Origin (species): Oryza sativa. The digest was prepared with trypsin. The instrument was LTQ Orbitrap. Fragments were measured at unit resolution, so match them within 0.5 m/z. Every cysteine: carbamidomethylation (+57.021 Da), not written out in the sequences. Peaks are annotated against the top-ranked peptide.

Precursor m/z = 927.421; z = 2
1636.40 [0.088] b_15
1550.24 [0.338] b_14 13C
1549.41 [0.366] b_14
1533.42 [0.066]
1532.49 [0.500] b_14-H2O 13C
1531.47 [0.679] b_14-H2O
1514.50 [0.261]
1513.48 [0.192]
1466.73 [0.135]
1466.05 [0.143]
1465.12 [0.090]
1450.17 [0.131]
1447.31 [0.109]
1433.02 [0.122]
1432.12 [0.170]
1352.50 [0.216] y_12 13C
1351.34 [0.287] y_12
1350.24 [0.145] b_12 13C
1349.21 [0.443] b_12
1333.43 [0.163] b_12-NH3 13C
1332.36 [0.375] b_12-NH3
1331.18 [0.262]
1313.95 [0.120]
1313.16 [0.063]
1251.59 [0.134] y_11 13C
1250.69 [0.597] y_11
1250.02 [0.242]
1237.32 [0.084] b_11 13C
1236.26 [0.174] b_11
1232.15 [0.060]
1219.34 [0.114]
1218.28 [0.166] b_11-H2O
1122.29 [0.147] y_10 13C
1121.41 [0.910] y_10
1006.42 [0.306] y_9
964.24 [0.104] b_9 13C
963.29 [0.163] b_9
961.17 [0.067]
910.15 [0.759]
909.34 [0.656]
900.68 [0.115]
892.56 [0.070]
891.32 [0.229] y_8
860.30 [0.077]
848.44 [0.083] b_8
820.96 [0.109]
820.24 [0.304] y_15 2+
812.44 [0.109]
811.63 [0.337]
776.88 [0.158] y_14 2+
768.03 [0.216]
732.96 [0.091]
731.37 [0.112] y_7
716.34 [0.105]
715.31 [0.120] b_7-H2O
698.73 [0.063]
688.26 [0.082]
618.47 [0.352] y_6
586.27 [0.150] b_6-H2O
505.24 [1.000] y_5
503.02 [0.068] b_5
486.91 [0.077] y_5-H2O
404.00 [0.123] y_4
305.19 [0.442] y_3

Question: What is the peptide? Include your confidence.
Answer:
* VDSSNTEDDCIITVSAK | 99%